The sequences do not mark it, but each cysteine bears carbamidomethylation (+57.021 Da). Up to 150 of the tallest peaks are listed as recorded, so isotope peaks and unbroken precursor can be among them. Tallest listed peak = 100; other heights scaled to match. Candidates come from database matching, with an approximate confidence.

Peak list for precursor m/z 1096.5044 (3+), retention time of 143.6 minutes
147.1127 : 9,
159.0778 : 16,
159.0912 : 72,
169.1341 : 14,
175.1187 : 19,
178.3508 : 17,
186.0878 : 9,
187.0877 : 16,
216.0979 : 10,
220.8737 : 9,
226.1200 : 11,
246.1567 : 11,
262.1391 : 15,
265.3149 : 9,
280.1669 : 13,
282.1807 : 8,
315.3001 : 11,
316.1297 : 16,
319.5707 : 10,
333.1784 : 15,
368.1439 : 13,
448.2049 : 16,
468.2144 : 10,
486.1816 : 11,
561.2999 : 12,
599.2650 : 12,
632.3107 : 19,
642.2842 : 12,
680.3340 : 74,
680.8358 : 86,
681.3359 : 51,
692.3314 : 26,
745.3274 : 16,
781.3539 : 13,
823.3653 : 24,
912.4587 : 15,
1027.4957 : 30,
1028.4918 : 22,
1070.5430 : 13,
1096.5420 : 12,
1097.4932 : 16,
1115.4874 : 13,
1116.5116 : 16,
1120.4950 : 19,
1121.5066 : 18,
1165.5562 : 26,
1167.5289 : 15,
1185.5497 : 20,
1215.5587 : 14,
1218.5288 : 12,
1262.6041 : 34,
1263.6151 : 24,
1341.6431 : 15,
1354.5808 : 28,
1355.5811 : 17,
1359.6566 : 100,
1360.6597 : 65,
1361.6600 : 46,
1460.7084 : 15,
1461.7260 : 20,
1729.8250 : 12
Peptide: LGENANYAASEYAWESATPPGTALMMLDADK [strong, 90%]
Theoretical neutral mass: 3286.4798 Da | Precursor mass error: +3.5 ppm | Explained intensity: 66% | Cleavages seen: 13 of 30 | Stretches of unproven order: L1-N6, Y7-E11, Y12-A13, W14-A17, G21-L24, M26-L27
Fragment ions:
| m/z | ion |
|---|---|
| 147.1127 | y1 |
| 159.0778 | internal-AS |
| 159.0912 | imm. W |
| 186.0878 | internal-NA |
| 262.1391 | y2 |
| 316.1297 | internal-WE |
| 333.1784 | y3 |
| 448.2049 | y4 |
| 468.2144 | b5-NH3 |
| 599.2650 | b6 |
| 680.3340 | y13 2+ |
| 680.8358 | y13 2+ iso1 |
| 681.3359 | y13 2+ iso2 |
| 692.3314 | y6 |
| 745.3274 | b7-NH3 |
| 823.3653 | y7 |
| 1120.4950 | b11 |
| 1121.5066 | b11 iso1 |
| 1165.5562 | y11 |
| 1262.6041 | y12 |
| 1263.6151 | y12 iso1 |
| 1341.6431 | y13-H2O |
| 1354.5808 | b13 |
| 1355.5811 | b13 iso1 |
| 1359.6566 | y13 |
| 1360.6597 | y13 iso1 |
| 1361.6600 | y13 iso2 |
| 1460.7084 | y14 |
| 1729.8250 | y17-H2O |

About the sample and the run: Species: Arabidopsis thaliana. Enzyme used for proteolysis: trypsin.